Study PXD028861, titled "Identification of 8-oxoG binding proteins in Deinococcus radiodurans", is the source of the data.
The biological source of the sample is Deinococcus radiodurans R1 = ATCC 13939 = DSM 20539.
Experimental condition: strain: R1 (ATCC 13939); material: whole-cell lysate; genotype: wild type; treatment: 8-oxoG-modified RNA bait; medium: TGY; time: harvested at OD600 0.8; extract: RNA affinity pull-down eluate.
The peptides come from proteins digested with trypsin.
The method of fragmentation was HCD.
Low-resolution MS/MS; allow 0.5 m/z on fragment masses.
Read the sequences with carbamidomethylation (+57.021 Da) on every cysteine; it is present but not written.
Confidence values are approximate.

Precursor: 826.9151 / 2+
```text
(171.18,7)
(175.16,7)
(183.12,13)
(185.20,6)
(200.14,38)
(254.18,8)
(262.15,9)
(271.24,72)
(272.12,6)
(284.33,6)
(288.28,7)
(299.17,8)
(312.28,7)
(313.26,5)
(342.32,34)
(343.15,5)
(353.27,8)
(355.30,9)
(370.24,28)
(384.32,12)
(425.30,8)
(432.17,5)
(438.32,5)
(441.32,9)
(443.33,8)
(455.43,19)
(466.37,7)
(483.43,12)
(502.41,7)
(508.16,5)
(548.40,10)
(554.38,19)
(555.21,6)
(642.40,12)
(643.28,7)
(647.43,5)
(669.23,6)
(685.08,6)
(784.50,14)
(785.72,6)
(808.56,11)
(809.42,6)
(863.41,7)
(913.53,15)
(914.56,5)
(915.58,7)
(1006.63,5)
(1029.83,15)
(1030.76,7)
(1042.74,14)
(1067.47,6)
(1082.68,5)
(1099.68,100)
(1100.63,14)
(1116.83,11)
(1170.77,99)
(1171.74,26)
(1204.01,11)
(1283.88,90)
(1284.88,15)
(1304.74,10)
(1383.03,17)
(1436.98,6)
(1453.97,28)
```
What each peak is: y(1) (175.16), y(2) (288.28), y(3) (425.30), y(6) (784.50), y(7) (913.53), y(8) (1042.74), y(10) (1170.77), y(11) (1283.88), y(11)++ (642.40), y(12) (1383.03), y(13) (1453.97), b(2) (200.14), b(3) (271.24), b(4) (370.24), b(5) (483.43), b(2)-NH3 (183.12), b(3)-NH3 (254.18), b(4)-NH3 (353.27), b(5)-NH3 (466.37), a(4) (342.32), a(5) (455.43), y(4) or b(6) (554.38), y(9) or b(11) (1099.68), y(7) M+1 (914.56), y(10) M+1 (1171.74), y(11) M+1 (1284.88)
What it could be: {"AQAVLAGEETEEHLR": "high, 99%"}
Modified residues: none
Chemical formula: C69H113N21O26
Precursor error: -0.6 ppm
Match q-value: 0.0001
From protein: Phosphosugar isomerase (DR_1852, Q9RTB3)
Residues: 317-331
Precursor neutral mass: 1651.816 Da